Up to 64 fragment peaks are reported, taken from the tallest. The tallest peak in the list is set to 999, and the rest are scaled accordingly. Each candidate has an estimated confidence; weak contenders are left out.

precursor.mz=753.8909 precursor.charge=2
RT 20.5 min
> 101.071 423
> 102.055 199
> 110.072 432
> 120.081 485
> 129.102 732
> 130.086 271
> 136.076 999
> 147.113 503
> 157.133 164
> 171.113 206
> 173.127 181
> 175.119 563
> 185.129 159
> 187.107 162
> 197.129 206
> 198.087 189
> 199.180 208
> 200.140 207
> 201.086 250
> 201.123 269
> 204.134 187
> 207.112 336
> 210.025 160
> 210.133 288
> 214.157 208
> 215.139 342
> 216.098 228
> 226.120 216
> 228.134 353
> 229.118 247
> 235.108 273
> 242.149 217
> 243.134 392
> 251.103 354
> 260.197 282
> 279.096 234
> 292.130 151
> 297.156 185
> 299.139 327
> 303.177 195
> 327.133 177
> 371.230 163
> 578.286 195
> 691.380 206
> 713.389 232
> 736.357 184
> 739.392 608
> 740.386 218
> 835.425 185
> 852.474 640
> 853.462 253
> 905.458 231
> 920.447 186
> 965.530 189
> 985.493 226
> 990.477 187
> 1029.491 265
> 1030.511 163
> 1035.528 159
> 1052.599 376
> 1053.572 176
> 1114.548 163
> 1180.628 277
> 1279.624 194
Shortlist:
1. YYQSIIGHLEQR (near certain, 98%)
Modifications: none
Monoisotopic mass: 1505.7627 Da
Precursor error: +3.0 ppm
Backbone bonds with an ion: 6 of 11
Protein match: Membrane-bound lytic murein transglycosylase F (mltF, Q9KTN5)
Organism: Vibrio cholerae
Observed mass: 1505.767 Da
Order taken from the database: S4-I5, G7-E10
Ions assigned: 101.07 (immonium Q), 102.06 (immonium E), 110.07 (immonium H), 136.08 (immonium Y), 175.12 (y1), 299.14 (a2), 303.18 (y2), 327.13 (b2), 371.23 (internal SIIG), 739.39 (y6), 852.47 (y7), 1052.60 (y9), 1180.63 (y10)

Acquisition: The specimen is from Vibrio cholerae O1 biovar El Tor str. N16961. Recorded for this sample: strain: N16961; material: membrane fraction; fraction: gel band 10. Digestion was done with trypsin. Data were collected on Orbitrap Fusion Lumos.